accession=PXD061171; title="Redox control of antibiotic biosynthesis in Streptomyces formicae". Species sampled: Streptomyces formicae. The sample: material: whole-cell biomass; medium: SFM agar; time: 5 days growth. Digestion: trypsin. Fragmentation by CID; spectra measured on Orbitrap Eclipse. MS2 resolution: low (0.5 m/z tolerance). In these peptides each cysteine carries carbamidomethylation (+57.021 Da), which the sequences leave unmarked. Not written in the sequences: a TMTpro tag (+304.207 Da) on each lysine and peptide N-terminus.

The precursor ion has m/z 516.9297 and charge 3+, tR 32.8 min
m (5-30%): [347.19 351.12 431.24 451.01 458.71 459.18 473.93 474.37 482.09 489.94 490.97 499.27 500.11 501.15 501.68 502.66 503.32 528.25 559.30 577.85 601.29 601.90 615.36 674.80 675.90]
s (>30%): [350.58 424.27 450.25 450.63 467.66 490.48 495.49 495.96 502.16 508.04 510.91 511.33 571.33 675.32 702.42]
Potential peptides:
1. EHEM[+15.9949]SLAANAR - 99%
Elemental formula: C57[13C]7H106N18[15N]2O22S | Precursor error: -0.9 ppm | Matched intensity: 28% | Cleavages seen: 5 of 10 | Neutral mass: 1547.767 Da
Assigned peaks:
431.24,y4
502.16,y5
615.36,y6
702.42,y7
489.94,y9 2+
571.33,b2
424.27,b4 2+
467.66,b5 2+
510.91,precursor-H2O 3+